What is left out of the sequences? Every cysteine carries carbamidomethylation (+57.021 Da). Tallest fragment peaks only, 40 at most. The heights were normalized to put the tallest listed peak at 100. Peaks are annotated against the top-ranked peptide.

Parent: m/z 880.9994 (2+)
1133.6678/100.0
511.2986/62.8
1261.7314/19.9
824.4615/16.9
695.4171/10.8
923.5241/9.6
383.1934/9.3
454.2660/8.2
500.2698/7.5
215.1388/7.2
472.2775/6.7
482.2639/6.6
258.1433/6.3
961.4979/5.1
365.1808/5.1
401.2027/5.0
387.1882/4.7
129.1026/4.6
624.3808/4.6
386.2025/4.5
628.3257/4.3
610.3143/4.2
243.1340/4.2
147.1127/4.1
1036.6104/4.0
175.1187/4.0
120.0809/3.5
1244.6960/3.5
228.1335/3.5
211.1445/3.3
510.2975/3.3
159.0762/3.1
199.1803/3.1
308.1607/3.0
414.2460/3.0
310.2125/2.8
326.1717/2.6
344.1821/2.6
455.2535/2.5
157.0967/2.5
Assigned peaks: 175.1187 [y1 +R], 414.2460 [y4 +PAA], 511.2986 [y5 +P], 624.3808 [y6 +L], 695.4171 [y7 +A], 824.4615 [y8 +E], 923.5241 [y9 +V], 1036.6104 [y10 +L], 1133.6678 [y11 +P], 1261.7314 [y12 +Q], 243.1340 [b2 +EL], 344.1821 [b3 +T], 401.2027 [b4 +G], 500.2698 [b5 +V], 628.3257 [b6 +Q], 510.2975 [y10-17^2+], 1244.6960 [y12-17], 326.1717 [b3-18], 383.1934 [b4-18], 482.2639 [b5-18], 610.3143 [b6-18], 215.1388 [a2], 472.2775 [a5], 129.1026 [internal GV-28], 157.0967 [internal GV], 159.0762 [internal TG], 211.1445 [internal PL], 228.1335 [internal VQ], 258.1433 [internal TGV], 310.2125 [internal PLV], 386.2025 [internal TGVQ]
Peptide call: ELTGVQPLVEALPPAAR
Match probability: 99%
Alternatives: none close
PTMs: none
Formula: C79H133N21O24
Precursor error: +0.6 ppm
Species: Brachypodium distachyon
Measured neutral mass: 1759.984 Da

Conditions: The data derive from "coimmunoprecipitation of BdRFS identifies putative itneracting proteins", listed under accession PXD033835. Derived from Brachypodium distachyon. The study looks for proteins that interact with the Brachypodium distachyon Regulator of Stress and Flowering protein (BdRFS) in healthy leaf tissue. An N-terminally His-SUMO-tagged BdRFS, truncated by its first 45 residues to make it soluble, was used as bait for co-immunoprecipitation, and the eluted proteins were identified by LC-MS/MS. Peptides were generated by digestion with trypsin. Tandem mass spectra were obtained on Q Exactive HF. Fragment m/z values are singly charged equivalents where a charge could be assigned, and as recorded otherwise.